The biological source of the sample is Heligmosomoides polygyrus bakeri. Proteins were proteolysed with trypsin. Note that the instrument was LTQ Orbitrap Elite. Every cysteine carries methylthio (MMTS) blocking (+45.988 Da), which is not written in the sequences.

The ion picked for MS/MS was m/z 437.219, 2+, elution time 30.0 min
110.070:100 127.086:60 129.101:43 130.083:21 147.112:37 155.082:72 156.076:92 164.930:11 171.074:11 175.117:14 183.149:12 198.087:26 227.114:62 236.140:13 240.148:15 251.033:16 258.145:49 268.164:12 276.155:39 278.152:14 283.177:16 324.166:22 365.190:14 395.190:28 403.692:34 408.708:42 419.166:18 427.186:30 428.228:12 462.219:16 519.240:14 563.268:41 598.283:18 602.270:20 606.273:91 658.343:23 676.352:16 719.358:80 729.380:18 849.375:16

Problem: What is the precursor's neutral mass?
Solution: 872.423 Da [(m/z − 1.00728) × 2].

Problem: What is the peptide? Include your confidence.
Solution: GPLSDEQK
Confidence in the match: 99%

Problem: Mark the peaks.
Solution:
127.086 a2+
129.101 y1-H2O+
147.112 y1+
155.082 b2+
258.145 y2-NH3+
268.164 b3+
408.708 y7++
519.240 y4+
606.273 y5+
719.358 y6+

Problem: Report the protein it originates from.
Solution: GLOBIN domain-containing protein (A0A8L8KT65), residues 120 to 127; number of other genes with the same peptide: 1.

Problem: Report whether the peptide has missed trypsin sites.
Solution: None were missed.

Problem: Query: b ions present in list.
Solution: b2 and b3.

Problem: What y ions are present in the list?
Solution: y1, y4, y5, y6 and y7.